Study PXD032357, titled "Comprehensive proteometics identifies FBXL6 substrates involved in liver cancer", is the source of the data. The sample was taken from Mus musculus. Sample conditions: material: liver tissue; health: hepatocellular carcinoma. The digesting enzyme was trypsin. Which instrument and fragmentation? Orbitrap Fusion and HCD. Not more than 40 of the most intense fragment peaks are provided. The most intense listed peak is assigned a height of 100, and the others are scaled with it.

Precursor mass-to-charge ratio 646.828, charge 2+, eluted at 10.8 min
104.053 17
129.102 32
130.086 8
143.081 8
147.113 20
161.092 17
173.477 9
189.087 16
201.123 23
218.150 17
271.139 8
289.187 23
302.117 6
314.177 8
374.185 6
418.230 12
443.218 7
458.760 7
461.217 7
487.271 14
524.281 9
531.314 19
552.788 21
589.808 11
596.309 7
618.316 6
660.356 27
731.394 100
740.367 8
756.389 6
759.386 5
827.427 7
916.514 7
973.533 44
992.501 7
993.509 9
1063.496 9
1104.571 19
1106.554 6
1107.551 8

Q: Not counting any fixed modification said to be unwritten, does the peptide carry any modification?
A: Yes, list a diglycine remnant of ubiquitin on K4.

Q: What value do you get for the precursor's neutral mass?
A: Taking the proton mass 1.00728 off the m/z and then multiplying by 2 gives 1291.641 Da.

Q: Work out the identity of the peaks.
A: 147.113 -> y1 +K, 218.150 -> y2 +A, 289.187 -> y3 +A, 418.230 -> y4 +E, 531.314 -> y5 +L, 660.356 -> y6 +E, 731.394 -> y7 +A, 973.533 -> y8 +K(gg), 487.271 -> y8++, 1104.571 -> y9 +M, 552.788 -> y9++, 596.309 -> y10++ +S, 189.087 -> b2 +TS, 129.102 -> y1-H2O, 130.086 -> y1-NH3, 201.123 -> y2-NH3, 302.117 -> b3-H2O, 161.092 -> a2, 143.081 -> int(AA), 374.185 -> int(MK(gg)), 461.217 -> int(SMK(gg)), 104.053 -> immonium M

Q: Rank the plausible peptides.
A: TSMK(gg)AELEAAK
How sure: 0.99

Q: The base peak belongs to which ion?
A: m/z: 731.394 | Ion: y7 | Description: the last 7 residues (AELEAAK), charge 1+

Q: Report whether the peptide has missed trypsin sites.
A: No missed cleavages.

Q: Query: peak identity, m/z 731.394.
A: That's y7 at m/z 731.394, in other words the last 7 residues (AELEAAK), charge 1+.